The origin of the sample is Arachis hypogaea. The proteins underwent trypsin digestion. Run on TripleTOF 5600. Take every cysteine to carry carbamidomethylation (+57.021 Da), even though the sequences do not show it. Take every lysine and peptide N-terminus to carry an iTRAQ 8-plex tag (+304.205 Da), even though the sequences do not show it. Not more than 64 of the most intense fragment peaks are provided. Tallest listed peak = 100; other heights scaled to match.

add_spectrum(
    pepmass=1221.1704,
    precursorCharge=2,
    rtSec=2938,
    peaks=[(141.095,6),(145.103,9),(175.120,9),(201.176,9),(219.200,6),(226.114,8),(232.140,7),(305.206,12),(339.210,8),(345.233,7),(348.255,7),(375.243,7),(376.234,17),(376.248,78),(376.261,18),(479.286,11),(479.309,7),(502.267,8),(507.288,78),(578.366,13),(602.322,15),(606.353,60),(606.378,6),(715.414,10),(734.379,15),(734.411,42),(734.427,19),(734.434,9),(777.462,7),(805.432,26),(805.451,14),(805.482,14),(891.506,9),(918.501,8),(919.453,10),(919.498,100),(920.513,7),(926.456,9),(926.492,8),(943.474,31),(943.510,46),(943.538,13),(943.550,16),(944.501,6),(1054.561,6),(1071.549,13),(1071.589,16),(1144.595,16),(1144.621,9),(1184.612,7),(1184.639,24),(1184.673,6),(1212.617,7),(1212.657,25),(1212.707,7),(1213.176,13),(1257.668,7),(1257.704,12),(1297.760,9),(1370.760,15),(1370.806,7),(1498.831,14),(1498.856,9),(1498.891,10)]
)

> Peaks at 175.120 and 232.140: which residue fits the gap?
Spacing 57.020 -> glycine (G), residue mass 57.021.

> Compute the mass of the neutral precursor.
That works out to 2440.326 Da: (m/z − 1.00728) × 2.

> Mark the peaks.
175.120 y1 +R, 232.140 y2 +G, 602.322 y5 +QEL, 715.414 y6 +L, 943.510 y8 +PM, 1071.549 y9 +Q, 1184.639 y10 +L, 918.501 y16++, 376.248 b1 +A, 507.288 b2 +M, 606.353 b3 +V, 734.411 b4 +Q, 805.451 b5 +A, 919.498 b6 +N, 1144.621 b8 +PQ, 1257.704 b9 +I, 1370.760 b10 +L, 1498.831 b11 +Q, 926.492 y8-NH3, 348.255 a1, 479.286 a2, 578.366 a3, 777.462 a5, 1212.657 parent-NH3++

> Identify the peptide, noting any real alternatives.
AMVQANPQILQPMLQELGR - 99%